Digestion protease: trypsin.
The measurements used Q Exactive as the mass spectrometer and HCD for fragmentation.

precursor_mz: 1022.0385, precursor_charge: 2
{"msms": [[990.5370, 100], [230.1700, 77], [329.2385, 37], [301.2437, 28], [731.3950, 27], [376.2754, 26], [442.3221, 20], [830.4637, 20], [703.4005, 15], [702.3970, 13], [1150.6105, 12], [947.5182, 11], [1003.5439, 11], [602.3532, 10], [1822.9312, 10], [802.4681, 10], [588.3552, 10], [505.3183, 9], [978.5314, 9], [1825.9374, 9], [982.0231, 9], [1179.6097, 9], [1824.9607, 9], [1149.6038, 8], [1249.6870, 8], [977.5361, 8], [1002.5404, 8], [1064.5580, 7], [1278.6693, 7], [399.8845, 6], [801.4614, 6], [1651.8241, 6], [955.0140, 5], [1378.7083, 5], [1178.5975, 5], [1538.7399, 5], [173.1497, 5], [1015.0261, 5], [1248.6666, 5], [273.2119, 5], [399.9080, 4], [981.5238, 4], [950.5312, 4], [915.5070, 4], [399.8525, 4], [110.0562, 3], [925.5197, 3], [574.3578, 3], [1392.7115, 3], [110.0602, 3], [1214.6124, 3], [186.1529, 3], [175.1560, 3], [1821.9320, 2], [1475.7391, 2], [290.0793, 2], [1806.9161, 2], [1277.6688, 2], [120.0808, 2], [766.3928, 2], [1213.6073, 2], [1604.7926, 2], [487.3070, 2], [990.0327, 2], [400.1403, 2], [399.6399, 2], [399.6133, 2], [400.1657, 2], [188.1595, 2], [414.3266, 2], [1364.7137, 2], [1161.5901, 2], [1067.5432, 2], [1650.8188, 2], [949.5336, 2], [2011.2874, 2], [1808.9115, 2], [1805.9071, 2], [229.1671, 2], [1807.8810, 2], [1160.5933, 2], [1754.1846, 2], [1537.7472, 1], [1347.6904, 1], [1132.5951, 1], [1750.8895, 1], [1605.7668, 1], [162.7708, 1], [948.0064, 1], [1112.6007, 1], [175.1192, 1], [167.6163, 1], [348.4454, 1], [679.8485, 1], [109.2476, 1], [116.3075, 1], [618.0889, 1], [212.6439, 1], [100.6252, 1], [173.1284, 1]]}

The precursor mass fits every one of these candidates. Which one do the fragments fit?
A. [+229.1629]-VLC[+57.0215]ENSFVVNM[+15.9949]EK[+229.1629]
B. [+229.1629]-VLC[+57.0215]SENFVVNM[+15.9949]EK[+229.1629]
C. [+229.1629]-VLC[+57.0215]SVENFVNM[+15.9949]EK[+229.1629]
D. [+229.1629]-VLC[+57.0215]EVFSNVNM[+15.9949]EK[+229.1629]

Answer: D, [+229.1629]-VLC[+57.0215]EVFSNVNM[+15.9949]EK[+229.1629]. Ion types: b and y; matched: 10 for A, 9 for B, 9 for C and 14 for D.

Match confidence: confident
Peaks accounted for: 230.1700 is tag ion | 329.2385 is b1 | 301.2437 is a1 | 731.3950 is b4 | 376.2754 is y1 | 442.3221 is b2 | 830.4637 is b5 | 703.4005 is a4 | 702.3970 is y4-CH4SO | 1150.6105 is a8 | 602.3532 is b3 | 802.4681 is a5 | 588.3552 is y3-CH4SO | 505.3183 is y2 | 978.5314 is b6 13C | 1149.6038 is y8-CH4SO | 1249.6870 is a9 | 977.5361 is b6 | 1002.5404 is y7-CH4SO | 1064.5580 is b7 | 801.4614 is y5-CH4SO | 1178.5975 is b8 | 1538.7399 is b11 | 915.5070 is y6-CH4SO | 574.3578 is a3 | 1214.6124 is y8 13C | 1277.6688 is b9 | 120.0808 is imm(F) | 766.3928 is y4 | 1213.6073 is y8 | 487.3070 is y2-H2O | 990.0327 is p-CH4SO++ | 414.3266 is a2 | 1161.5901 is b8-NH3 | 949.5336 is a6 | 1160.5933 is b8-H2O | 1537.7472 is y11-CH4SO